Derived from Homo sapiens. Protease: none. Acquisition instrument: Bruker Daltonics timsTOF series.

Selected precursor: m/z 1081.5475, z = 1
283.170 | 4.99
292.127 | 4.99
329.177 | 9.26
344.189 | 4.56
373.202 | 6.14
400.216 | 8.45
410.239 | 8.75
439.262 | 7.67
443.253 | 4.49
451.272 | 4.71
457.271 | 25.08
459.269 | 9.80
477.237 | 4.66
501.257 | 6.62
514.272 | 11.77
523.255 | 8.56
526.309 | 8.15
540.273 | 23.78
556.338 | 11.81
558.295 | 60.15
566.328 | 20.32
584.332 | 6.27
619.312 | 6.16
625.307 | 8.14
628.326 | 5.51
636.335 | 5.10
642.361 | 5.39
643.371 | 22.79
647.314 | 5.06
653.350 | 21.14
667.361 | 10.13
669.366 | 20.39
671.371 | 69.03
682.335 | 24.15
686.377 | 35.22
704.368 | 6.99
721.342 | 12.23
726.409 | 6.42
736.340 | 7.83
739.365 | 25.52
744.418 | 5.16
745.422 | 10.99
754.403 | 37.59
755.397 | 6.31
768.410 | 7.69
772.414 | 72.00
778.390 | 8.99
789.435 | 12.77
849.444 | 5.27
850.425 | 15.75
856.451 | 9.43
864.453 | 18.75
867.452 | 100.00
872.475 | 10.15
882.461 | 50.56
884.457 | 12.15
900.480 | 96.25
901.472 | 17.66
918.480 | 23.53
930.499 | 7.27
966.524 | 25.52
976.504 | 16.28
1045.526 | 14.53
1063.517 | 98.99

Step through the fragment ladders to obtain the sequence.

The precursor m/z of 1081.5475 at charge 1+ translates to a neutral mass of 1080.540 Da.

y ladder as read from the C-terminus, with water plus a proton (19.018) as the base:
y(n) 625.307: +606.289 = unidentified residues
y(n) 682.335: +57.028 = G
y(n) 739.365: +57.030 = G
y(n) 867.452: +128.087 = K
y(n) 966.524: +99.072 = V
The whole peptide (MH+) lies 115.02 above the last y ion, matching D

b-ion ladder, read starting at the N-terminus, from a single proton (1.007):
b(n) 400.216: +399.209 = unidentified residues
b(n) 558.295: +158.079 = a gap consistent with A + S, or G + T
b(n) 671.371: +113.076 = L/I
b(n) 772.414: +101.043 = T
b(n) 900.480: +128.066 = Q
The whole peptide (MH+ - H2O) lies 163.06 above the last b ion, matching Y

Given the precursor mass, the b ion at 558.295 and the y ion at 625.307 break bonds that are 101.05 apart: T

Calculated mass 1080.545 Da; matched peptide DVKGGTLTQY. These steps cannot tell L from I.

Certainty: near certain
Annotation: 292.127 (y2-H2O) | 329.177 (internal-GGTL) | 344.189 (internal-KGGT) | 373.202 (internal-GTLT) | 400.216 (b4) | 540.273 (b6-H2O) | 558.295 (b6) | 625.307 (y5) | 643.371 (a7) | 653.350 (b7-H2O) | 671.371 (b7) | 682.335 (y6) | 721.342 (y7-H2O) | 739.365 (y7) | 744.418 (a8) | 754.403 (b8-H2O) | 755.397 (b8-NH3) | 772.414 (b8) | 849.444 (y8-H2O) | 850.425 (y8-NH3) | 867.452 (y8) | 872.475 (a9) | 882.461 (b9-H2O) | 900.480 (b9) | 901.472 (b9 isotope) | 966.524 (y9) | 1063.517 (parent-H2O)